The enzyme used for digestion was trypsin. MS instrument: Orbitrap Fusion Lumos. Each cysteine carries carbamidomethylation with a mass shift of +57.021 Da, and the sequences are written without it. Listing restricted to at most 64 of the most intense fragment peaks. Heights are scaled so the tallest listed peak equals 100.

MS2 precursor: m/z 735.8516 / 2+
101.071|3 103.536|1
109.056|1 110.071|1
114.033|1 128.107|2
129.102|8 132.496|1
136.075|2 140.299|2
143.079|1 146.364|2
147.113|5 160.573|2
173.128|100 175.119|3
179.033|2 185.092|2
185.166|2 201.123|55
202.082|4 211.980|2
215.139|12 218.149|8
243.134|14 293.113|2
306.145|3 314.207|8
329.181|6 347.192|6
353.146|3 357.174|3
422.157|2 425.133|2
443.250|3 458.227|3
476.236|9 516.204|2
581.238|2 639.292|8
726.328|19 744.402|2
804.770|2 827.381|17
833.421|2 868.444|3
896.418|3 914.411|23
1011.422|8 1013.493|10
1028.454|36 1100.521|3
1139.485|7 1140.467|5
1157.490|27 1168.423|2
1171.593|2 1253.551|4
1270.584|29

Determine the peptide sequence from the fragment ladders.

A precursor at m/z 735.8516 with charge 2+ means a neutral mass of 1469.689 Da.

The y series goes from the C-terminus, and its starting value is water plus a proton (19.018):
y1 147.113: +128.095 = K
y2 218.149: +71.036 = A
y3 347.192: +129.043 = E
y4 476.236: +129.044 = E
y5 639.292: +163.056 = Y
y6 726.328: +87.036 = S
y7 827.381: +101.053 = T
y8 914.411: +87.030 = S
y9 1028.454: +114.043 = N
y10 1157.490: +129.036 = E
y11 1270.584: +113.094 = L/I
Subtracting the last y ion from MH+: 200.11 = a gap, perhaps L/I + S, or T + V

b series, reading in from the N-terminus, initial value a proton (1.007):
b2 201.123: +200.116 = a gap, perhaps L/I + S, or T + V
b3 314.207: +113.084 = L/I
b4 443.250: +129.043 = E
b? 1253.551: +810.301 = a gap of unknown composition
MH+ minus water minus the last b ion: 199.13 = a gap, perhaps A + K

Partial sequence: <200.116>LENSTSYEEAK. Leu and Ile weigh the same, so both are written L.

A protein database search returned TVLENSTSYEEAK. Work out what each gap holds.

200.116 = TV (calculated 200.116)
Whole peptide: calculated 1469.689 Da, measured 1469.689.

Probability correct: 0.99
Ions assigned: 147.113 (y1 +K) | 218.149 (y2 +A) | 347.192 (y3 +E) | 476.236 (y4 +E) | 639.292 (y5 +Y) | 726.328 (y6 +S) | 827.381 (y7 +T) | 914.411 (y8 +S) | 1028.454 (y9 +N) | 1157.490 (y10 +E) | 1270.584 (y11 +L) | 201.123 (b2 +TV) | 314.207 (b3 +L) | 443.250 (b4 +E) | 1253.551 (b11) | 129.102 (y1-H2O) | 329.181 (y3-H2O) | 458.227 (y4-H2O) | 1011.422 (y9-NH3) | 1139.485 (y10-H2O) | 1140.467 (y10-NH3) | 173.128 (a2) | 202.082 (int NS) | 215.139 (int LE-CO) | 243.134 (int LE) | 293.113 (int YE) | 357.174 (int LEN) | 422.157 (int YEE) | 136.075 (Y immonium)